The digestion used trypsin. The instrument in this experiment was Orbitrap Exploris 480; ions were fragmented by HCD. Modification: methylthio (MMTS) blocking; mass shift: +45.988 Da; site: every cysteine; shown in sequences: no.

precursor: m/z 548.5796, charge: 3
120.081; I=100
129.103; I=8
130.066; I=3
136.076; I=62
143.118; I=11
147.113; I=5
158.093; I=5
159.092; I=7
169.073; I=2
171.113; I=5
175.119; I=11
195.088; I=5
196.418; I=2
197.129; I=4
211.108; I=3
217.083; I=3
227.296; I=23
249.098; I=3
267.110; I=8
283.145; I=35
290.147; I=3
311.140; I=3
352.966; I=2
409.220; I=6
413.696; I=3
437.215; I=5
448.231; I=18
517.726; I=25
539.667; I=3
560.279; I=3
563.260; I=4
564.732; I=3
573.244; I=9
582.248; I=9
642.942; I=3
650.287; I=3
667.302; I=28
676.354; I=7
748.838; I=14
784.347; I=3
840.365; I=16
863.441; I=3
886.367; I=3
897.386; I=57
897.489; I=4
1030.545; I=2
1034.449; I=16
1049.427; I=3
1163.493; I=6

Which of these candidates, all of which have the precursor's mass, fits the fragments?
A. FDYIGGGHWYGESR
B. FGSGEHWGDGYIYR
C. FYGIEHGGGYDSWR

The answer is C, FYGIEHGGGYDSWR. The b and y ions that match come to 2 for A, 2 for B and 12 for C.

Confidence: 0.99
Fragment matches: F immonium at 120.081, Y immonium at 136.076, internal GI-CO at 143.118, y1-NH3+ at 158.093, W immonium at 159.092, internal GI at 171.113, y1+ at 175.119, internal HG at 195.088, internal EH-H2O at 249.098, internal EH at 267.110, a2+ at 283.145, b2+ at 311.140, internal GIEH at 437.215, y3+ at 448.231, y9++ at 517.726, y4+ at 563.260, y10-H2O++ at 573.244, y10++ at 582.248, y12++ at 667.302, y13++ at 748.838, y7+ at 840.365, y8+ at 897.386, y9+ at 1034.449, y10+ at 1163.493